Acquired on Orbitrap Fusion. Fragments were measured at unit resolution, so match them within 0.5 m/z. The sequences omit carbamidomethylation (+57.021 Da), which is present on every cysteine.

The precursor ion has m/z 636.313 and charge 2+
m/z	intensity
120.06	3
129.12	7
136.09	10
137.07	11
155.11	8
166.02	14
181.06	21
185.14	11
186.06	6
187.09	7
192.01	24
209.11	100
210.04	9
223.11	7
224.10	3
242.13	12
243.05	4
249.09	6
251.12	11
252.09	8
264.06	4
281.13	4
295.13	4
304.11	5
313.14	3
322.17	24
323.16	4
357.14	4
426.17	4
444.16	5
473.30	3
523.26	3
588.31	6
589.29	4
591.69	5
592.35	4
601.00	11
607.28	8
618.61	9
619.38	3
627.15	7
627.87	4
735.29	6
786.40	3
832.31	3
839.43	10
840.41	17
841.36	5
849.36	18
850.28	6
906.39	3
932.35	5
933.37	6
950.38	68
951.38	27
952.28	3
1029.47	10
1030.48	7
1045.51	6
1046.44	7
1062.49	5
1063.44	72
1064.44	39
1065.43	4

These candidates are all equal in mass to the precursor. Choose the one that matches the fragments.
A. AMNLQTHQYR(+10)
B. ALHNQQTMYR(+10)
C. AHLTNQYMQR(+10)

Answer C: AHLTNQYMQR(+10). The b and y ions that match come to 2 for A, 4 for B and 11 for C.

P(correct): 99%
Assignments: 209.11 = b2, 1063.44 = y8, 950.38 = y7, 1064.44 = y8 iso1, 951.38 = y7 iso1, 192.01 = b2-NH3, 322.17 = b3, 181.06 = a2, 849.36 = y6, 601.00 = y9²⁺, 185.14 = y1, 136.09 = Y immonium, 607.28 = y4, 1046.44 = y8-NH3, 735.29 = y5, 850.28 = y6 iso1, 933.37 = y7-NH3, 1045.51 = y8-H2O, 444.16 = y3, 932.35 = y7-H2O, 304.11 = b3-H2O, 426.17 = y3-H2O, 295.13 = y2-H2O, 313.14 = y2, 832.31 = y6-NH3